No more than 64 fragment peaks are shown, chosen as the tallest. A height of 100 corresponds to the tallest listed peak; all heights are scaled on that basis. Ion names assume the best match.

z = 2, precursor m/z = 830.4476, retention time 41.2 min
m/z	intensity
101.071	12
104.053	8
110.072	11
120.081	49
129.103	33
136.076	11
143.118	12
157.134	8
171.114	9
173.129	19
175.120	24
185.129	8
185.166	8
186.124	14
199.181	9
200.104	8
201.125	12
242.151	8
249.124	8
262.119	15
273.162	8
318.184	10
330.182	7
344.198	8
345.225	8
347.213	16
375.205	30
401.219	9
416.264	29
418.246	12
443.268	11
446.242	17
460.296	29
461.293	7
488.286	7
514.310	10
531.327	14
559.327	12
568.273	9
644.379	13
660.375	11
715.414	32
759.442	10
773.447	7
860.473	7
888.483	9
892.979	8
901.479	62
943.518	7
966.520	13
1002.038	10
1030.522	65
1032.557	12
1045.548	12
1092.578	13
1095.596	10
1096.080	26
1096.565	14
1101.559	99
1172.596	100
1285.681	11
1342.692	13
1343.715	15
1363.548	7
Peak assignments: 120.08 -> Imm-F, 143.12 -> a2, 157.13 -> int LA-CO, 171.11 -> b2, 175.12 -> y1, 185.13 -> int LA, 242.15 -> int GLA, 262.12 -> int GFG, 318.18 -> b3, 345.23 -> y3, 347.21 -> a4, 375.21 -> b4, 416.26 -> y4, 460.30 -> a5, 488.29 -> b5, 559.33 -> b6, 644.38 -> y6, 715.41 -> y7, 901.48 -> y9, 1030.52 -> y10, 1101.56 -> y11, 1172.60 -> y12, 1285.68 -> y13, 1342.69 -> y14
Best candidate: LGFGLAAEADAIDAAVR (secure)
Modified residues: none
Molecular formula: C73H118N20O24
Calculated mass: 1658.8628 Da
Matched intensity: 59%
Bonds covered: 12 of 16
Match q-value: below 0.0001
Source protein: 3-isopropylmalate dehydrogenase (leuB, Q726X1)
Position in protein: 308-324
Taxon: Nitratidesulfovibrio vulgaris

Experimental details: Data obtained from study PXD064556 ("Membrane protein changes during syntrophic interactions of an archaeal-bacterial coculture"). Species in the dataset: Nitratidesulfovibrio vulgaris str. Hildenborough and Methanococcus maripaludis S2. Recorded for this sample: material: whole cells; medium: CCMA medium, anaerobic, 37 °C; time: stationary phase. The protease used was trypsin. The fragmentation method was HCD, and the measurements were made on Orbitrap Exploris 480.